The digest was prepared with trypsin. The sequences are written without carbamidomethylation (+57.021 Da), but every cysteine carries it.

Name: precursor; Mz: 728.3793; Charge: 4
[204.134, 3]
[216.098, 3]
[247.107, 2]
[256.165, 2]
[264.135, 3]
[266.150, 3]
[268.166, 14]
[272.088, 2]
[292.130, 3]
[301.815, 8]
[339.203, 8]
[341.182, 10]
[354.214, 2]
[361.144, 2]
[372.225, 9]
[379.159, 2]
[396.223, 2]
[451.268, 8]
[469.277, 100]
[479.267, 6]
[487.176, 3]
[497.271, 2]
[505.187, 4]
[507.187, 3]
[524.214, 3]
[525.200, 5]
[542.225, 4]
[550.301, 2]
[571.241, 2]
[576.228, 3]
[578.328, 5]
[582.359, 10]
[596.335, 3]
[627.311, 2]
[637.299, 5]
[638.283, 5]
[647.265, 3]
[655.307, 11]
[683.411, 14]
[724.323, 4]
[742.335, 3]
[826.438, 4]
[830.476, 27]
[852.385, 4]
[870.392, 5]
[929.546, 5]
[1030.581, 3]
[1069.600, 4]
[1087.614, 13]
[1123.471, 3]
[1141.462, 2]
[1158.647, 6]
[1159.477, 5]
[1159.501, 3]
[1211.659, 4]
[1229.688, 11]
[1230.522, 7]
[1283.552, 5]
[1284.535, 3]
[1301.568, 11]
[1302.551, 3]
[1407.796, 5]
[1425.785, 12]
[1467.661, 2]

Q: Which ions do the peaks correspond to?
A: y2 +GK at 204.134; y4 +PA at 372.225; y5 +P at 469.277; y6 +L at 582.359; y7 +T at 683.411; y8 +F at 830.476; y9 +V at 929.546; y10 +T at 1030.581; y11 +G at 1087.614; y12 +A at 1158.647; y13 +A at 1229.688; y15 +PV at 1425.785; b2 +QY at 292.130; b3 +S at 379.159; b4 +Y at 542.225; b5 +L at 655.307; b6 +S at 742.335; b7 +Q at 870.392; b10 +SSD at 1159.501; b11 +A at 1230.522; b12 +A at 1301.568; y4-18 at 354.214; y11-18 at 1069.600; y13-18 at 1211.659; y15-18 at 1407.796; b3-18 at 361.144; b4-18 at 524.214; b4-17 at 525.200; b5-18 at 637.299; b5-17 at 638.283; b6-18 at 724.323; b7-18 at 852.385; b10-18 at 1141.462; b12-18 at 1283.552; b12-17 at 1284.535; b14-18 at 1467.661; a2 at 264.135; a5 at 627.311; int(SQ) at 216.098; int(AAL) at 256.165; int(PPA) at 266.150; int(APV) at 268.166; int(APVA) at 339.203; int(PVAAG) at 396.223; int(PVAAGT) at 497.271

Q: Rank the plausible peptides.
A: QYSYLSQSSDAALAPVAAGTVFTLPPAGK - 99%

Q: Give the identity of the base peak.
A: Peak at m/z 469.277, assigned y5: the last 5 residues (PPAGK), charge 1+.

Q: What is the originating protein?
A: Minor extracellular protease vpr (SMACR_06677, A0A8S8ZWB8), residues 733 to 761.

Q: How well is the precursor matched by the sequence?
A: +2.4 ppm, based on a calculated m/z of 728.3775.